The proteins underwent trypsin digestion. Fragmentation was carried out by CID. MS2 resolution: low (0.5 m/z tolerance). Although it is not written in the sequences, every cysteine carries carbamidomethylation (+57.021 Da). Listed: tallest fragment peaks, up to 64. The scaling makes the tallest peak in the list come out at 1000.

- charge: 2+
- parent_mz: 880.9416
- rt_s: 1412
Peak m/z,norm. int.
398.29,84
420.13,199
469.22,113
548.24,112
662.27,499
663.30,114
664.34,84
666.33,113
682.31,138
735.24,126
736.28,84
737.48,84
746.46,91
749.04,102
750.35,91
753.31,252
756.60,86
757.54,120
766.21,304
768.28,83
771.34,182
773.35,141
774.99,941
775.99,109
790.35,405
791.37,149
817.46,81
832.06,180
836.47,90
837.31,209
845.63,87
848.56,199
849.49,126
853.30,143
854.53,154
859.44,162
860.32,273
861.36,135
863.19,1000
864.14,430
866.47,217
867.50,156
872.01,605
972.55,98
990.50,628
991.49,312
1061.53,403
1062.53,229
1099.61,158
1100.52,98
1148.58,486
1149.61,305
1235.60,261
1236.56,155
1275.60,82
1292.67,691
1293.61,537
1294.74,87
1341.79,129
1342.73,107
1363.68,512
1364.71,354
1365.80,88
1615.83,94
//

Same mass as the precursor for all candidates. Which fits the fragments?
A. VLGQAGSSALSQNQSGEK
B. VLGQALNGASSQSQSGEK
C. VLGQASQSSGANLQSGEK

Answer: A
Matched b and y ions stand at 18 for A, 11 for B and 13 for C.

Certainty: 99%
Assignments:
420.13  y_4
548.24  y_5
662.27  y_6
790.35  y_7
990.50  y_9
1061.53  y_10
1148.58  y_11
1235.60  y_12
1292.67  y_13
1363.68  y_14
746.46  y_15++
774.99  y_16++
398.29  b_4
469.22  b_5
771.34  b_9
1099.61  b_12
1341.79  b_14
773.35  y_7-NH3
859.44  y_8-H2O
860.32  y_8-NH3
1275.60  y_13-NH3
753.31  b_9-H2O
866.47  b_10-H2O
682.31  b_8-H2O or y_14++
872.01  precursor-H2O++
663.30  y_6 iso1
791.37  y_7 iso1
861.36  y_8-NH3 iso1
991.49  y_9 iso1
1062.53  y_10 iso1
1100.52  b_12 iso1
1149.61  y_11 iso1
1236.56  y_12 iso1
1293.61  y_13 iso1
1342.73  b_14 iso1
1364.71  y_14 iso1